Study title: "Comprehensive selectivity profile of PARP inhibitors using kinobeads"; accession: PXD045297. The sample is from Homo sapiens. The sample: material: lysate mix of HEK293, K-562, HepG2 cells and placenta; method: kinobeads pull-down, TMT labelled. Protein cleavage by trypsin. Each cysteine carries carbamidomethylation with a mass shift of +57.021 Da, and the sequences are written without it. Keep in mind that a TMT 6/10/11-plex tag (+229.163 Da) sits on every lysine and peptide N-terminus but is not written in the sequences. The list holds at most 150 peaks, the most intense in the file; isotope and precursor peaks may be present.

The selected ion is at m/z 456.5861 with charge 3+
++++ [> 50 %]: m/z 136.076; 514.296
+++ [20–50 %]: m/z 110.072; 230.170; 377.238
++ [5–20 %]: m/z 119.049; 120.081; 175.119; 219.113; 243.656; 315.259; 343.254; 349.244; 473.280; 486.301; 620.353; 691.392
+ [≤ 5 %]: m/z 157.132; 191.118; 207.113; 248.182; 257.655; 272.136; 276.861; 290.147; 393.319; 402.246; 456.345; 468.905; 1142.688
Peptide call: FHYAFALNR
Confidence: near certain
Alternative assignments: none
PTMs: only the fixed ones | Formula: C63[13C]4H95N16[15N]O14 | Theoretical neutral mass: 1366.7349 Da | Precursor mass error: +1.2 ppm | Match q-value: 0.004 | Neutral mass: 1366.736 Da
Fragment ions:
mz,ion
110.072,imm H
120.081,imm F
136.076,imm Y
175.119,y1
191.118,int. AF-CO
219.113,int. AF
230.170,intact tag
257.655,b2²⁺
272.136,y2-NH3
349.244,a1
377.238,b1
402.246,y3
473.280,y4
486.301,a2
514.296,b2
620.353,y5
691.392,y6